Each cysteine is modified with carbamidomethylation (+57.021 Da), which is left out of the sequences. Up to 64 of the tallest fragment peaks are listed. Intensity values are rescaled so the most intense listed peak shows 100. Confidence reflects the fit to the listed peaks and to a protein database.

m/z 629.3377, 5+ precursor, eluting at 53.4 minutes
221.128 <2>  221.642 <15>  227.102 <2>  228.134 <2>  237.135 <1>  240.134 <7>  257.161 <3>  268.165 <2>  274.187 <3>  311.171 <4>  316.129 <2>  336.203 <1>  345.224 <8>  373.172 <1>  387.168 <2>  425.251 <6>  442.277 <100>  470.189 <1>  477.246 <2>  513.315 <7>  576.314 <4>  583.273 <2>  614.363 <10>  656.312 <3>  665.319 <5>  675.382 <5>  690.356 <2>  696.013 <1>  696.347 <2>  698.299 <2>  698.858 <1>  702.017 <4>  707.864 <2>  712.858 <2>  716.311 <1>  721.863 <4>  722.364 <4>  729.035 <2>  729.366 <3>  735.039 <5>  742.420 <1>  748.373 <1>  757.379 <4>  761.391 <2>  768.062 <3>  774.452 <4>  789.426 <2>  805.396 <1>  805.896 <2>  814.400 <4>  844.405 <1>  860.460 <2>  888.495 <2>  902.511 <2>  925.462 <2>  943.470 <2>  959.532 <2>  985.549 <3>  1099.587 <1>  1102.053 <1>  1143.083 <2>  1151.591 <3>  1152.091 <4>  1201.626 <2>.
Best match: EKDDIDKVWEALANPELHVVVQTAPAVR [very strong, 99%]
PTMs: none
Molecular formula: C140H224N38O44
Calculated monoisotopic mass: 3141.6459 Da
Intensity explained: 85%
Cleavages seen: 17 of 27
Protein match: Hydrogenase, Fe-only (Cthe_0342, A3DCA1)
Taxon: Acetivibrio thermocellus
Precursor neutral mass: 3141.652 Da
Order taken from the database: E1-D3, D4-D6, W9-A11, P15-H18, V27-R28
Peak assignments: 442.277 y4; 221.642 y4^2+; 614.363 y6; 345.224 y3; 513.315 y5; 240.134 b2-H2O; 425.251 y4-NH3; 665.319 b11^2+; 735.039 b19^3+; 675.382 int. PELHVV; 576.314 int. PELHV; 757.379 b13^2+; 1152.091 b20^2+ M+1; 722.364 b12^2+ M+1; 814.400 b14^2+; 702.017 b18^3+; 721.863 b12^2+; 768.062 b20^3+; 257.161 y5^2+; 656.312 b11-H2O^2+; 274.187 y2; 1151.591 b20^2+; 316.129 int. WE; 925.462 b8-H2O; 477.246 int. PELH; 268.165 int. PAV; 712.858 b12-H2O^2+; 943.470 b8; 227.102 int. PE; 805.896 b14-NH3^2+; 387.168 int. WEA; 583.273 b5-H2O; 1143.083 b20-NH3^2+; 228.134 int. VQ; 698.299 b6-H2O; 716.311 b6; 470.189 b4-H2O; 805.396 b14-H2O^2+; 373.172 b3; 844.405 b7; 336.203 int. HVV; 742.420 y7; 1102.053 b19^2+; 748.373 b13-H2O^2+; 237.135 int. HV

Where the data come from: Sample details: organism: SEM1b microbial consortium (Ruminiclostridium thermocellum, Coprothermobacter proteolyticus, Methanothermobacter thermautotrophicus and others); material: cells from culture; medium: spruce cellulose medium; time: 23 h. Digestion was done with trypsin. Acquisition: HCD on Q Exactive.